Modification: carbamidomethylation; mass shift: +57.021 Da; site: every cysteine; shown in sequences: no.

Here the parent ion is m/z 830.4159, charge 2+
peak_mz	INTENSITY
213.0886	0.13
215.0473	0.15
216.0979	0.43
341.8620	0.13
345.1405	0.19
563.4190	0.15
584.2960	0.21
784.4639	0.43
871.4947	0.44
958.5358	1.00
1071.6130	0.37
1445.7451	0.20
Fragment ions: y6 (784.4639), y7 +S (871.4947), y8 +S (958.5358), y9 +I (1071.6130), b2 +SQ (216.0979), b3 +E (345.1405)
Ranked matches:
* SQEDEISSPVNK[Lactyl]VR (confidence 0.35)
* something else (confidence 0.65)

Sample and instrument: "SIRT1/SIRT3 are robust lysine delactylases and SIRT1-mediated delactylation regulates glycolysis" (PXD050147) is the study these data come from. Sample source (organism): Homo sapiens. The digest was prepared with trypsin. The fragmentation method was HCD, and the measurements were made on Q Exactive HF.